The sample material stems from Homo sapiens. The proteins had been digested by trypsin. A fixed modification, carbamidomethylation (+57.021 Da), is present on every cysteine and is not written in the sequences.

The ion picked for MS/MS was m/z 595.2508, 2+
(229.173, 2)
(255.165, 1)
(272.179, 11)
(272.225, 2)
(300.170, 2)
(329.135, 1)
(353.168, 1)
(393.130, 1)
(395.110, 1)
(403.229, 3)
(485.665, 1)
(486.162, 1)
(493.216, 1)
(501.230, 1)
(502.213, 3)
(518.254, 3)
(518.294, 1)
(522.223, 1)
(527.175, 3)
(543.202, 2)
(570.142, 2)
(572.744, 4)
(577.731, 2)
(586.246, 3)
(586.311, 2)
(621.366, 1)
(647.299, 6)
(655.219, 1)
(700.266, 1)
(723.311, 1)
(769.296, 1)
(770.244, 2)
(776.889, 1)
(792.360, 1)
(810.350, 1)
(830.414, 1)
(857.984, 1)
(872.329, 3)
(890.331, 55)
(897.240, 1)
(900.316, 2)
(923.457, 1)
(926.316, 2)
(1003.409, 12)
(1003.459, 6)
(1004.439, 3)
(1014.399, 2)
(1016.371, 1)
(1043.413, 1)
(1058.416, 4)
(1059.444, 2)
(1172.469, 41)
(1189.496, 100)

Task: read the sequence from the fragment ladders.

The precursor has m/z 595.2508 and charge 2+, which gives a neutral mass of 1188.487 Da.

The y ions, taken from the C-terminus, build up from water plus a proton (19.018):
y? 403.229: +384.211 = a gap of unknown composition
y? 518.254: +115.025 = D
y? 647.299: +129.045 = E
y? 890.331: +243.032 = Y(+79.97)
y? 1003.409: +113.078 = L/I
MH+ exceeds the last y ion by 186.09, corresponding to W

b ladder, starting at 1.007 for a proton, read from the N-terminus:
b2 300.170: +299.163 = possibly L/I + W
b3 543.202: +243.032 = Y(+79.97)

From these steps alone: WLY[Phospho]ED<384.211>. Any L could be I.

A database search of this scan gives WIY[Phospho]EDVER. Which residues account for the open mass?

- VER: calculated 384.212, observed 384.211
Its calculated mass is 1188.485 Da, and the precursor gives 1188.487.

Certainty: 0.99
Peak annotations:
| m/z | ion |
|---|---|
| 1189.496 | parent |
| 890.331 | y6 |
| 1003.409 | y7 |
| 272.179 | a2 |
| 647.299 | y5 |
| 403.229 | y3 |
| 518.254 | y4 |
| 502.213 | y7(2+) |
| 586.246 | parent-H2O(2+) |
| 872.329 | y6-H2O |
| 543.202 | b3 |
| 300.170 | b2 |
| 486.162 | int IY[Phospho]E |
| 501.230 | y4-NH3 |